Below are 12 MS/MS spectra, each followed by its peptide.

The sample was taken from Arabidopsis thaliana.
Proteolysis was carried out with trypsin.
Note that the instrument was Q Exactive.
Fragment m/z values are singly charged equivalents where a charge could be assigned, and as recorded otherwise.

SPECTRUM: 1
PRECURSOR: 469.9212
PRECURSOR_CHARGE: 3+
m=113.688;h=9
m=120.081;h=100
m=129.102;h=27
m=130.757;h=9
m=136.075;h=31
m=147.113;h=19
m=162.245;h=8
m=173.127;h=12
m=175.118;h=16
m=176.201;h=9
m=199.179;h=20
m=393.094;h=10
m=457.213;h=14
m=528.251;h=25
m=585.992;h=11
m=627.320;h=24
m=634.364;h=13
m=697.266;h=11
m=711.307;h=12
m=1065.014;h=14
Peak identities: 175.118 = y1 | 634.364 = y5 | 457.213 = b4 | 528.251 = b5 | 627.320 = b6 | 120.081 = F immonium
Candidate sequences:
1. RNADAVFAFQLR - 0.90
Modifications: none | Mass error: -0.1 ppm | Source protein: ATP sulfurylase 1, chloroplastic (APS1, Q9LIK9) | Neutral mass: 1406.742 Da

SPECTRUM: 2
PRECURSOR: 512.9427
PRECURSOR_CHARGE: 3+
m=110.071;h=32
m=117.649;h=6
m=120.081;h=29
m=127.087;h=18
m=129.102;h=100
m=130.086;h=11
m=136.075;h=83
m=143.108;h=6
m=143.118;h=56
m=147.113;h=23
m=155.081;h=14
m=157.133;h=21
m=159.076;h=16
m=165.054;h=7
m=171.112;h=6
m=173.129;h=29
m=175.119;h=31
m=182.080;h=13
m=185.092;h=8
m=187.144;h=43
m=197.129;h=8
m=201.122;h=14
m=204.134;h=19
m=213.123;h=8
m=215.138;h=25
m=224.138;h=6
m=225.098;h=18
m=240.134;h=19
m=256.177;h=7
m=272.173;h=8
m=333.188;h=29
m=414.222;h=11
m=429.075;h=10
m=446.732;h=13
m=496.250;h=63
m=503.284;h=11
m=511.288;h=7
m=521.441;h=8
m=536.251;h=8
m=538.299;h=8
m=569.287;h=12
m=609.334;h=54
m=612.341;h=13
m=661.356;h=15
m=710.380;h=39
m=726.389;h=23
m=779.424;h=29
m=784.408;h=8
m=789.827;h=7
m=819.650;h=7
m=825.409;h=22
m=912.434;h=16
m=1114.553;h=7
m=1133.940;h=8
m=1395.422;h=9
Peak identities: 175.119 = y1 | 333.188 = y3 | 496.250 = y4 | 609.334 = y5 | 710.380 = y6 | 256.177 = b2 | 612.341 = b5 | 726.389 = b6 | 414.222 = b7^2+ | 120.081 = b2-17^2+ | 136.075 = Y immonium
Candidate sequences:
1. VRELNNTTLYASR - 0.99
Modifications: none | Mass error: +0.4 ppm | Source protein: Lipoxygenase 2, chloroplastic (LOX2, P38418) | Neutral mass: 1535.806 Da

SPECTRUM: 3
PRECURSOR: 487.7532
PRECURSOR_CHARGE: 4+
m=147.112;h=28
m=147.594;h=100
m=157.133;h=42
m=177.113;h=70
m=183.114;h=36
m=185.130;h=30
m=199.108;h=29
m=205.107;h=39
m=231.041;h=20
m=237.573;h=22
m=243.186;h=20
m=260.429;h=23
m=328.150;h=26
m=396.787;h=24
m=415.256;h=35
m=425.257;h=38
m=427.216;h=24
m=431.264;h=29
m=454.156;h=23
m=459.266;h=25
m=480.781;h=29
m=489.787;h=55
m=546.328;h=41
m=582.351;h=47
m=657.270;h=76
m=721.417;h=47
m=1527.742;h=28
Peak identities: 147.112 = y1 | 721.417 = y6 | 425.257 = y7^2+ | 489.787 = y8^2+ | 546.328 = y9^2+ | 199.108 = b2 | 328.150 = b3 | 427.216 = b4 | 657.270 = b6 | 480.781 = y8-18^2+
Candidate sequences:
1. TPEVDDEALEKFDKALK - 0.99
Modifications: none | Mass error: +0.0 ppm | Source protein: Beta-lactoglobulin (LGB, P02754) | Neutral mass: 1946.984 Da

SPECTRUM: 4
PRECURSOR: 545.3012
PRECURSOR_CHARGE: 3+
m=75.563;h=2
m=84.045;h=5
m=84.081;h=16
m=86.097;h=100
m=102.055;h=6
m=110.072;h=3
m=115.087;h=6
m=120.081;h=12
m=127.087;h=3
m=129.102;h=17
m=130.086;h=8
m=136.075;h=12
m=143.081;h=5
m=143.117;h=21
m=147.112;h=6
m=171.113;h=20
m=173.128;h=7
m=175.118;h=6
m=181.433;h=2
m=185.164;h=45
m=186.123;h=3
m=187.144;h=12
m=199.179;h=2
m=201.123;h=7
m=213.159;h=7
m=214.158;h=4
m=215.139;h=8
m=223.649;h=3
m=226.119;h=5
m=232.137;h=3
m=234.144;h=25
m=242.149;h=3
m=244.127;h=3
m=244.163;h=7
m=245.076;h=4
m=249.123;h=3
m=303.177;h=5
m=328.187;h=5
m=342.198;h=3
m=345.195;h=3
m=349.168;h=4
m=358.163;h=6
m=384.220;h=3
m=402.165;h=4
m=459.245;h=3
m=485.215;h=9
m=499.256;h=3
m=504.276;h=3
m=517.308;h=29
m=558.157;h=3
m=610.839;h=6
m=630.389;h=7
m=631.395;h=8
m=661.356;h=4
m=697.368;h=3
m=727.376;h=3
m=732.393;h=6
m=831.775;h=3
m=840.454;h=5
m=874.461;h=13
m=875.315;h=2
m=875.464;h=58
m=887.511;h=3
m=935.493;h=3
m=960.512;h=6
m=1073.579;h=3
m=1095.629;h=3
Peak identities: 147.112 = y1 | 234.144 = y2 | 349.168 = y3 | 732.393 = y6 | 960.512 = y8 | 1073.579 = y9 | 610.839 = y10^2+ | 661.356 = y11^2+ | 171.113 = b2 | 242.149 = b3 | 129.102 = y1-18 | 130.086 = y1-17 | 143.117 = a2 | 214.158 = a3 | 226.119 = int AAT-18 | 244.127 = int AAT | 342.198 = int IID | 84.081 = K-17 immonium | 86.097 = L/I immonium | 120.081 = F immonium
Candidate sequences:
1. VAAATFIIDRNIDSK - 0.99
Modifications: none | Mass error: -1.1 ppm | Neutral mass: 1632.882 Da

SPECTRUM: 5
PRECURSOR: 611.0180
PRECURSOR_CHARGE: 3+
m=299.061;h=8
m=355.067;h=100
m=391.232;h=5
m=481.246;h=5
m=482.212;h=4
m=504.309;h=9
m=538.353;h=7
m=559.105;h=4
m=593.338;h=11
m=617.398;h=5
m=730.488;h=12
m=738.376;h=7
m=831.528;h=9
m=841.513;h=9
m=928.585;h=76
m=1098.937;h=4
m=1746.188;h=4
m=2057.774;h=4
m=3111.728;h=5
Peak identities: 391.232 = y3 | 504.309 = y4 | 617.398 = y5 | 730.488 = y6 | 831.528 = y7 | 928.585 = y8 | 481.246 = b4-18 | 738.376 = b7-18 | 538.353 = int PTILL
Candidate sequences:
1. QELQLGSFPTILLFPK - 0.90
Modifications: none | Mass error: +1.7 ppm | Neutral mass: 1830.032 Da

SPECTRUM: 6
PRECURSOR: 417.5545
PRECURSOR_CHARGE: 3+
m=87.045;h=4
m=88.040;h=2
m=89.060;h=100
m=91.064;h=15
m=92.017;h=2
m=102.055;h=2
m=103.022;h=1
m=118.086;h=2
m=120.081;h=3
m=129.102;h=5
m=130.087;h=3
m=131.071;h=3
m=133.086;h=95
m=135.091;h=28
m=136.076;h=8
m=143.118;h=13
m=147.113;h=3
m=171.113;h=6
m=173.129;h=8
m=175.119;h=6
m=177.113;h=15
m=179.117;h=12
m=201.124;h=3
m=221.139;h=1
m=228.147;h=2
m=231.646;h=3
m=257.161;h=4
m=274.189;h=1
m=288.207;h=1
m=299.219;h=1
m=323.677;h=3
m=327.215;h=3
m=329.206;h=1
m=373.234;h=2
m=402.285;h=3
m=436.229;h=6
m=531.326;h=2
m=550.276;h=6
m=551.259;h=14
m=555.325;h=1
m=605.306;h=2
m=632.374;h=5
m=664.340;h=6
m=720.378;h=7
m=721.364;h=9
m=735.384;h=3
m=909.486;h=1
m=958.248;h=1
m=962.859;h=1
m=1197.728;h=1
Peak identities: 147.113 = y1 | 402.285 = y3 | 531.326 = y4 | 323.677 = y5^2+ | 228.147 = b2 | 327.215 = b3 | 605.306 = b5 | 129.102 = y1-18 | 130.087 = y1-17 | 257.161 = y4-18^2+ | 299.219 = a3 | 88.040 = D immonium | 102.055 = E immonium | 136.076 = Y immonium
Candidate sequences:
1. ARVYDDEVRK - 0.90
Modifications: none | Mass error: +0.1 ppm | Neutral mass: 1249.642 Da

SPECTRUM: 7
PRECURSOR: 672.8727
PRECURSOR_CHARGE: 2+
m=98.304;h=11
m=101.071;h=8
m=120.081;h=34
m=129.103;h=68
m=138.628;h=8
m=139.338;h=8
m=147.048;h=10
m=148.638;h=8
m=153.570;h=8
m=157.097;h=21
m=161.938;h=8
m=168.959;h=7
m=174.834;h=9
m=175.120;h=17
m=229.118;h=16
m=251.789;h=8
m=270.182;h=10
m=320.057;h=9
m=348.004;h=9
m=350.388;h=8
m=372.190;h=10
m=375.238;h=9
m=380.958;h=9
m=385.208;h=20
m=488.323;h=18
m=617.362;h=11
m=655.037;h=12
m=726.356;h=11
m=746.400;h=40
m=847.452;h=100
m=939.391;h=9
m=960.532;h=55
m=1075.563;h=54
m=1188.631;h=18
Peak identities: 175.120 = y1 | 375.238 = y3 | 488.323 = y4 | 617.362 = y5 | 746.400 = y6 | 847.452 = y7 | 960.532 = y8 | 1075.563 = y9 | 1188.631 = y10 | 157.097 = b2 | 270.182 = b3 | 385.208 = b4 | 129.103 = a2 | 229.118 = int LD
Candidate sequences:
1. GVLDLTEEILSR - 0.99
Modifications: none | Mass error: +0.9 ppm | Neutral mass: 1343.731 Da

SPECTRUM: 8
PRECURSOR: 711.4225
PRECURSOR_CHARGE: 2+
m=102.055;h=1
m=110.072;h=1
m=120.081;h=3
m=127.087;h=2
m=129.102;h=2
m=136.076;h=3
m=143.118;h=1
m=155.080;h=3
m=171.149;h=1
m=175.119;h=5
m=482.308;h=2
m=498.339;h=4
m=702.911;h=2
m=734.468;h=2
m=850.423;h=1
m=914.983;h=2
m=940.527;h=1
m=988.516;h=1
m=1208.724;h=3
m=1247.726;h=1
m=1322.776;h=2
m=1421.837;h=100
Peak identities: 175.119 = y1 | 482.308 = y4 | 1208.724 = y11 | 1322.776 = y12 | 940.527 = b9 | 1247.726 = b12 | 734.468 = y6-17 | 702.911 = parent-17^2+ | 1421.837 = parent | 120.081 = F immonium
Candidate sequences:
1. VNGPFGVIRPPLR - 0.90
Modifications: none | Mass error: +0.1 ppm | Source protein: 12S seed storage protein CRB (CRB, P15456) | Neutral mass: 1420.830 Da

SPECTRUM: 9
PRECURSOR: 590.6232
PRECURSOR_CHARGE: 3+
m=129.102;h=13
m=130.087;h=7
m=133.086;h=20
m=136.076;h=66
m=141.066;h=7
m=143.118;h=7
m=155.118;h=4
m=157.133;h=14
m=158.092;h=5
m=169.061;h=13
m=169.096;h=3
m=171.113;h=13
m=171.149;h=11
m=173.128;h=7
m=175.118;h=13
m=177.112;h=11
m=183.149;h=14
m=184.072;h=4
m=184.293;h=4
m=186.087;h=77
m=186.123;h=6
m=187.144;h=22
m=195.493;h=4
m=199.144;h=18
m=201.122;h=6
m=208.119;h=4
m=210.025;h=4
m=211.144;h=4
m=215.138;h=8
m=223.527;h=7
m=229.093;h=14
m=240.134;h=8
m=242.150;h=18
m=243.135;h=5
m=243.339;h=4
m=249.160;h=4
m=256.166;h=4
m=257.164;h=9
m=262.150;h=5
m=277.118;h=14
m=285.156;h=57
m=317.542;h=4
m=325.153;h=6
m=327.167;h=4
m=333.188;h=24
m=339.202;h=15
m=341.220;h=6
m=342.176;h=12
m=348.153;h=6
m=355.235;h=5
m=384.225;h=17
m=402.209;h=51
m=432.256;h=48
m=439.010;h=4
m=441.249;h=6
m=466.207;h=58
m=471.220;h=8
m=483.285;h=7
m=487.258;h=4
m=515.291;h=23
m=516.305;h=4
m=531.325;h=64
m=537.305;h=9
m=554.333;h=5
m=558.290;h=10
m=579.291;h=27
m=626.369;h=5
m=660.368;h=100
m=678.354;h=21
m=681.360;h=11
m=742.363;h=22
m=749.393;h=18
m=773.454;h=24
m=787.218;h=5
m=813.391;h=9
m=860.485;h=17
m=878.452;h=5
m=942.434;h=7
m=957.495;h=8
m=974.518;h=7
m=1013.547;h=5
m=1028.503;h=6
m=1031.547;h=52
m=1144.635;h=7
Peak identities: 175.118 = y1 | 466.207 = y4 | 579.291 = y5 | 813.391 = y7 | 942.434 = y8 | 229.093 = b2 | 342.176 = b3 | 471.220 = b4 | 681.360 = b6 | 1028.503 = b9 | 158.092 = y1-17 | 402.209 = y4-64 | 515.291 = y5-64 | 678.354 = y6-64 | 749.393 = y7-64 | 325.153 = b3-17 | 348.153 = int FEA | 487.258 = int EPLF | 558.290 = int PLFEA | 136.076 = Y immonium
Candidate sequences:
1. NNLEPLFEAYLGSM(ox)R - 0.99
Modifications: oxidation on M14 | Mass error: +1.3 ppm | Neutral mass: 1768.848 Da

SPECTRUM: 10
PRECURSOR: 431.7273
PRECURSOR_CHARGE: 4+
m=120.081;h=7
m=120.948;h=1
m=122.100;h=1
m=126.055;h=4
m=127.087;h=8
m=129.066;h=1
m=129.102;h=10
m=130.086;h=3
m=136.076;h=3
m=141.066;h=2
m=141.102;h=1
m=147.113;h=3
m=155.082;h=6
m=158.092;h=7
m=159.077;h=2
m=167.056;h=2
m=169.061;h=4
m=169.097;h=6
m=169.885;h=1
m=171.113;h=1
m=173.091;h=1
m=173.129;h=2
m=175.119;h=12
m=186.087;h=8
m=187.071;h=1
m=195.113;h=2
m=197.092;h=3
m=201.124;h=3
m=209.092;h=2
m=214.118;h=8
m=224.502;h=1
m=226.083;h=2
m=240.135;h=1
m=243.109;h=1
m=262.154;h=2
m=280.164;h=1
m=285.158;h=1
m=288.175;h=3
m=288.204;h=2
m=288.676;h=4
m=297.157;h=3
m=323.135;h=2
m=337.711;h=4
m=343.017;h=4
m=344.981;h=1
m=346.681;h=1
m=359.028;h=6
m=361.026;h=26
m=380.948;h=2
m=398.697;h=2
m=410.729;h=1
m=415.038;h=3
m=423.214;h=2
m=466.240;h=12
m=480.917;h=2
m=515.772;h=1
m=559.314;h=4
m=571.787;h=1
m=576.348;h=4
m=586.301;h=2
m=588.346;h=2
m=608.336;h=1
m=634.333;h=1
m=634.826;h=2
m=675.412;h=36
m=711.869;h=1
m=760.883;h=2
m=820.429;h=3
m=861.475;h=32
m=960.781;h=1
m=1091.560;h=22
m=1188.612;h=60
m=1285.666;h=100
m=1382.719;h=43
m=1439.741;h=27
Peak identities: 175.119 = y1 | 262.154 = y2 | 466.240 = y4 | 1091.560 = y9 | 1188.612 = y10 | 1285.666 = y11 | 1382.719 = y12 | 1439.741 = y13 | 214.118 = b2 | 285.158 = b3 | 158.092 = y1-17 | 586.301 = y10-17^2+ | 634.333 = y11-18^2+ | 634.826 = y11-17^2+ | 197.092 = b2-17 | 127.087 = int GP-28 | 129.066 = int AG | 155.082 = int GP | 186.087 = int NA | 195.113 = int PP | 243.109 = int NAG | 120.081 = F immonium
Candidate sequences:
1. VNAGPPPPKREDGFSR - 0.99
Modifications: none | Mass error: -0.0 ppm | Neutral mass: 1722.880 Da

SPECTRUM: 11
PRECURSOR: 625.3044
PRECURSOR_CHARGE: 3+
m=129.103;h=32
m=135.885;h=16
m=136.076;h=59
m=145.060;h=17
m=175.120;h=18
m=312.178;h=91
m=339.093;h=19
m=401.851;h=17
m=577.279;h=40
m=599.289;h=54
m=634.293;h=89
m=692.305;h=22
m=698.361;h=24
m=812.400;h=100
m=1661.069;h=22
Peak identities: 175.120 = y1 | 312.178 = y2 | 599.289 = y5 | 698.361 = y6 | 812.400 = y7
Candidate sequences:
1. IGM(ox)KNQM(ox)QVNVTADHR - 0.90
Modifications: oxidation on M3 and oxidation on M7 | Mass error: -1.1 ppm | Neutral mass: 1872.891 Da

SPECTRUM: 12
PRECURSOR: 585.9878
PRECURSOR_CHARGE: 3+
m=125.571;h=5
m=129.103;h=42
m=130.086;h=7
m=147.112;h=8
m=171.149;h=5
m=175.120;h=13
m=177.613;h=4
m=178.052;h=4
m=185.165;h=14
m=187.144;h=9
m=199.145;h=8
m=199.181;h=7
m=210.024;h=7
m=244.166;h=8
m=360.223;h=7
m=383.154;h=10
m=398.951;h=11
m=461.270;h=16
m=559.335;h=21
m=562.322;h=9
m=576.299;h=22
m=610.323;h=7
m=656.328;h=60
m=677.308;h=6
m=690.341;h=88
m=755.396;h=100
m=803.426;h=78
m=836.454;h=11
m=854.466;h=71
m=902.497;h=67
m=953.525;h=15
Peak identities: 147.112 = y1 | 360.223 = y4 | 461.270 = y5 | 576.299 = y6 | 690.341 = y7 | 803.426 = y8 | 902.497 = y9 | 656.328 = b6 | 755.396 = b7 | 854.466 = b8 | 953.525 = b9 | 129.103 = y1-18 | 130.086 = y1-17 | 836.454 = b8-18 | 171.149 = int VV-28 | 199.145 = int VV
Candidate sequences:
1. KDSPLDVVVINDTGGVK - 0.99
Modifications: none | Mass error: +0.1 ppm | Neutral mass: 1754.942 Da